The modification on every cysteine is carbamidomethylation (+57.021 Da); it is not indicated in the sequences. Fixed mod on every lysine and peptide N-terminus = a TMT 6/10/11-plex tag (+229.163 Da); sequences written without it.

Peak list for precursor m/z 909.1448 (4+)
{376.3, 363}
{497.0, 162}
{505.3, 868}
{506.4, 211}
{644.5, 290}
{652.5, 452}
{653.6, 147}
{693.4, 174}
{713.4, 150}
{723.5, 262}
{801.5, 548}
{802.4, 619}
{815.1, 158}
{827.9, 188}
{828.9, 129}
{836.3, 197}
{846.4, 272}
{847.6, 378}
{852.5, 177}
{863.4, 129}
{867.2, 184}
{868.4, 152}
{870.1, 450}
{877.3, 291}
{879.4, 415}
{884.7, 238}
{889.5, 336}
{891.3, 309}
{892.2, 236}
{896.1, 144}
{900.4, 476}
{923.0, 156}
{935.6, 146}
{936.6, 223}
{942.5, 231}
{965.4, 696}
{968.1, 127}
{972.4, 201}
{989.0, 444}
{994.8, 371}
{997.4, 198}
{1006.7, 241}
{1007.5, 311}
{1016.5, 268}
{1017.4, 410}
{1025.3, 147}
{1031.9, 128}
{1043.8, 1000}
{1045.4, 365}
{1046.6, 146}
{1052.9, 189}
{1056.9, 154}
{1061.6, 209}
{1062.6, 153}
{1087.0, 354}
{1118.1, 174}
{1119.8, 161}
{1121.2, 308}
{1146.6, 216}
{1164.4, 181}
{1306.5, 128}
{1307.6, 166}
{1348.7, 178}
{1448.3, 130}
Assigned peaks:
376.3: y1 +K
505.3: y2 +E
652.5: y3 +F
723.5: y4 +A
852.5: y5 +E
942.5: y14^2
1121.2: y18^2
1164.4: y19^2 +S
802.4: b5
1045.4: b7 +NE
1146.6: b8 +T
1306.5: b9 +C
997.4: b16^2
1061.6: b17^2 +E
1118.1: b18^2 +L
506.4: y2+i
653.6: y3+i
1046.6: b7+i
Best candidate: EGQEENETCSGGNENQELQDGCSEAFEK
Match confidence: 90%
Precursor error: -0.5 ppm | Bond coverage: 14 of 27 | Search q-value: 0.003 | Protein match: Elongation factor-like GTPase 1 (EFL1, Q7Z2Z2) | Position in protein: 913-940 | Species: Homo sapiens | Precursor neutral mass: 3632.550 Da

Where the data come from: The sample was sourced from Homo sapiens. The sample: fraction: 2. Digestion: trypsin. Note that the data were acquired on Orbitrap Fusion Lumos with CID fragmentation. MS2 resolution: low (0.5 m/z tolerance).